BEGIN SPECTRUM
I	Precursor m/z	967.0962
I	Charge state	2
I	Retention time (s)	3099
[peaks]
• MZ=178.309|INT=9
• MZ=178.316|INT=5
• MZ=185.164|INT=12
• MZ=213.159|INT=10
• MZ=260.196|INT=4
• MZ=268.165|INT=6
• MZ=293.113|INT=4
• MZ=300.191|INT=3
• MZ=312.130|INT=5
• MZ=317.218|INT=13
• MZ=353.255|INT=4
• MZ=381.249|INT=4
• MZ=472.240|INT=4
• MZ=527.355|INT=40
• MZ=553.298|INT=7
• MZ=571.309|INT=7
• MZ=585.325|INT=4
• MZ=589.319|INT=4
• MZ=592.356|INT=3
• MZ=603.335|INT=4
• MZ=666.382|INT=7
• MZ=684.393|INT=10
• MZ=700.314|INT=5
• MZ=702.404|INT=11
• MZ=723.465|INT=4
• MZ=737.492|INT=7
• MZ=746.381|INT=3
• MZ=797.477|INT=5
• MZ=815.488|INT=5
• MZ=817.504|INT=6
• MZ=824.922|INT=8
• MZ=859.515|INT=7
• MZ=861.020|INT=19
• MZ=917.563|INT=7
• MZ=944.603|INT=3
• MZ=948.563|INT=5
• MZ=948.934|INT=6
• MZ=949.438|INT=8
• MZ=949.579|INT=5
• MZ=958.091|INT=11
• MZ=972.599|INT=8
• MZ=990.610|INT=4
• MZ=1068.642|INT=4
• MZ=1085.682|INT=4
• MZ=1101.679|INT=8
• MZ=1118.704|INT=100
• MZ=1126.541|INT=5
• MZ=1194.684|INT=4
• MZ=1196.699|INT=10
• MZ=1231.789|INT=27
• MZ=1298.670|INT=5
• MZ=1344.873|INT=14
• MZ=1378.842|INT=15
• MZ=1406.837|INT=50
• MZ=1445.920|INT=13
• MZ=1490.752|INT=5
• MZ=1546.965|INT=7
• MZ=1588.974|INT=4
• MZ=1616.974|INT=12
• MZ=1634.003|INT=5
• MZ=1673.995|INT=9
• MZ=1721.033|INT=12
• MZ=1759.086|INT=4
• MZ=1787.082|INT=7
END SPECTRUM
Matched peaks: {"1118.704": "y10", "1406.837": "b13", "527.355": "y5", "1231.789": "y11", "861.020": "y16++", "1378.842": "a13", "1344.873": "y12", "1445.920": "y13", "317.218": "y3", "1721.033": "y16", "185.164": "a2", "1616.974": "b15", "958.091": "p-H2O++", "702.404": "b7", "684.393": "b7-H2O", "1196.699": "b11", "213.159": "b2", "1673.995": "b16", "1101.679": "y10-NH3", "1787.082": "b17", "737.492": "y7", "571.309": "b6-H2O", "917.563": "y17++", "1546.965": "y14", "268.165": "internal-PLG", "817.504": "y15++", "1634.003": "y15", "815.488": "b8", "797.477": "b8-H2O", "589.319": "b6", "260.196": "y2", "1588.974": "a15", "1068.642": "b10", "381.249": "internal-LPLG", "1759.086": "a17", "723.465": "y13++", "592.356": "internal-PRQPL", "300.191": "b3"}
Suggested sequence: VLSSTTLLPRQPLPLGIK [99%]
Mods: none | Chemical formula: C89H157N23O24 | Calculated monoisotopic mass: 1932.1772 Da | Error: +0.3 ppm | Backbone bonds with an ion: 14 of 17 | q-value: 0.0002 | From protein: Paralemmin-1 (PALM, O75781) | Taxon: Homo sapiens | Order taken from the database: P9-R10, P12-L13, P14-L15

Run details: Organism: Homo sapiens. Sarkosyl-insoluble Tau from frontal cortex grey matter; urea denaturation, TCEP/chloroacetamide, trypsin/Lys-C digestion, Sep-Pak cleanup; 90 min nanoLC on 25 cm EasySpray C18, Orbitrap Fusion Lumos DDA with CID or EThcD/HCD decision tree. Recorded for this sample: material: frontal cortex; clinical group: Alzheimer disease; extract: sarkosyl-insoluble Tau fraction. Protease: trypsin. Tandem mass spectra were obtained on Orbitrap Fusion Lumos by means of HCD fragmentation.